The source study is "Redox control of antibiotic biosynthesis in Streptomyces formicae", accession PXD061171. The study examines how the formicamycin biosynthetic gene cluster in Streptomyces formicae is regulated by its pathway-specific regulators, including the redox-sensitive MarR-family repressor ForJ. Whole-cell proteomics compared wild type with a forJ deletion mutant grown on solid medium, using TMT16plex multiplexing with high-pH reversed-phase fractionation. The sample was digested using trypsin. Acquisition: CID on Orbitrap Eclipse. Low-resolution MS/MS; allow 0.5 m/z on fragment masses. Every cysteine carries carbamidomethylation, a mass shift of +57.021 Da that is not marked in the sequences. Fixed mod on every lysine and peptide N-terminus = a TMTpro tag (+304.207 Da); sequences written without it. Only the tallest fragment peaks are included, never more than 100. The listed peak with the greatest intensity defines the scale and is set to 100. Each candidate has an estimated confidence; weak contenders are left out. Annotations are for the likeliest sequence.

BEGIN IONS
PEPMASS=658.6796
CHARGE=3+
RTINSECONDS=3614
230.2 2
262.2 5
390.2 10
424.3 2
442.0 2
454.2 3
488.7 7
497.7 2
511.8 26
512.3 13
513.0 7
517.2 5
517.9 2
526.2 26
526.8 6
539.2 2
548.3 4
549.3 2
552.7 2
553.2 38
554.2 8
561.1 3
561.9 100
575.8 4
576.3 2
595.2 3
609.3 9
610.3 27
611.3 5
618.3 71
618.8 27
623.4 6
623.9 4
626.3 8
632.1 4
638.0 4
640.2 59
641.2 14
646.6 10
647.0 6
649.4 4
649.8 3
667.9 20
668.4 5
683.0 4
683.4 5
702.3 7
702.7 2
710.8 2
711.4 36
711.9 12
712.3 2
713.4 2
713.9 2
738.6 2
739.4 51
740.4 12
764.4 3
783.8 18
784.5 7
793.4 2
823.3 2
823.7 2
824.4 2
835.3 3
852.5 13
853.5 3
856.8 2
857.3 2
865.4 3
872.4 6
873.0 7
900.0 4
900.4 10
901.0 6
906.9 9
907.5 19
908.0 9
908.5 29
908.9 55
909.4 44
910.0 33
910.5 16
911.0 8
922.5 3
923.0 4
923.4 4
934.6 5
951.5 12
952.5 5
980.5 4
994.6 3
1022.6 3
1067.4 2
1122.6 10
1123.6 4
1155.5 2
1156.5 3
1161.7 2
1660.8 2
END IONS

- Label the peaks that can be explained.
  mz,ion
262.2,y2
390.2,y3
517.2,b8-H2O++
526.2,b8++
539.2,b2
553.2,y4
554.2,y4 iso1
561.9,b9++
609.3,b10-H2O++
610.3,b3
611.3,b3 iso1
618.3,b10++
640.2,y5
641.2,y5 iso1
667.9,b11++
683.0,y13++
702.3,b12-H2O++
711.4,b12++
739.4,y6
740.4,y6 iso1
764.4,b5
783.8,b13-H2O++
852.5,y7
853.5,y7 iso1
865.4,b6
900.4,b15++
923.4,y8
980.5,y9
994.6,b7
1122.6,b9
1123.6,b9 iso1

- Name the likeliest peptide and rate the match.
  YAAPGTEGAIVSYQSR
Chance of being right: 99%

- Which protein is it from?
  Aldehyde dehydrogenase (KY5_0560, A0A291Q245), residues 4 to 19.

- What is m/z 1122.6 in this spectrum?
  Assignment for m/z 1122.6: b9, i.e. the first 9 residues (YAAPGTEGA), charge 1+.